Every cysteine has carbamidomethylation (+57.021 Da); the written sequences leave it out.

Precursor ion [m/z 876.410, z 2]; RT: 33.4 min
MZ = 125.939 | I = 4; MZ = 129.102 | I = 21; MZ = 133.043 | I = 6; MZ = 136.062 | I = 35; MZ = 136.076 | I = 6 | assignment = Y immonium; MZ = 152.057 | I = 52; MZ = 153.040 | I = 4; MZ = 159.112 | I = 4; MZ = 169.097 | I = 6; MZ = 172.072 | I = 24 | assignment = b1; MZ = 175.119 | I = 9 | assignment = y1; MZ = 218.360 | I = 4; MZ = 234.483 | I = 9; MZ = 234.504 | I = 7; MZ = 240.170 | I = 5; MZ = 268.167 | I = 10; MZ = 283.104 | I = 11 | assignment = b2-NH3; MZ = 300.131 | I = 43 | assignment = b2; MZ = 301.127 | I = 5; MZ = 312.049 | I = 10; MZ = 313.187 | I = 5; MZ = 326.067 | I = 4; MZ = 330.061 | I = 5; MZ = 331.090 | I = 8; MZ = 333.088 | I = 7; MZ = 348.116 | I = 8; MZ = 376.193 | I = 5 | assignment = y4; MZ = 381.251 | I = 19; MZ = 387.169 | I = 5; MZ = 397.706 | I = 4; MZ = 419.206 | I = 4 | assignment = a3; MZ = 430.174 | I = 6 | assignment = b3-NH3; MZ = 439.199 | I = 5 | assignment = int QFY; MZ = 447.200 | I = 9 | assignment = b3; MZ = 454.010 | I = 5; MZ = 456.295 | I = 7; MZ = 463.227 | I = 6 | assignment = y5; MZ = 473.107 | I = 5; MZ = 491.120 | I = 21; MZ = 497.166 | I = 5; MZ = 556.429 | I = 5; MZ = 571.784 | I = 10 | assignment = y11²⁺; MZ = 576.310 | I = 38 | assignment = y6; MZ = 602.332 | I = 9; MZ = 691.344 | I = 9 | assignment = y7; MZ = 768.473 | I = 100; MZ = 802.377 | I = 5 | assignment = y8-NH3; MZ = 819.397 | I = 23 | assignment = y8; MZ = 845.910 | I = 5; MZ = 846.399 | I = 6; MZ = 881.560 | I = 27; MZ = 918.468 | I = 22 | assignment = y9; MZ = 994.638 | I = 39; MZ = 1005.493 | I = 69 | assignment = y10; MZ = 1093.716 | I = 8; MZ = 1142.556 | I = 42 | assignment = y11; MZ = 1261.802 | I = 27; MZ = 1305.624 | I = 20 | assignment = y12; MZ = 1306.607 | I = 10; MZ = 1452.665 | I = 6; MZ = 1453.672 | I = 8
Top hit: (+43.01)-QQFYHSVQDLSGGSR - confident, 99%
PTMs: carbamylation on the N-terminus | Elemental formula: C74H110N24O26 | Calculated mass: 1750.8023 Da | Matched intensity: 41% | Protein: Serine/threonine-protein kinase A-Raf (ARAF, P10398) | Protein positions: 152-166 | Measured neutral mass: 1750.805 Da

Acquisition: The sample was taken from Homo sapiens. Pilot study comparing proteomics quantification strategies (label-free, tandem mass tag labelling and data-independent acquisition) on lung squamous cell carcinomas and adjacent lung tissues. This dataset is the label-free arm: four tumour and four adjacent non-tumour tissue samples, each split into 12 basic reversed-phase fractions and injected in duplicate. Recorded for this sample: material: lung tissue; clinical group: lung squamous cell carcinoma tumor; method: label-free LC-MS/MS, Q Exactive, basic reversed-phase fractionation; fraction: bRPLC fraction 05. Proteolysis: trypsin. Dissociation method: HCD.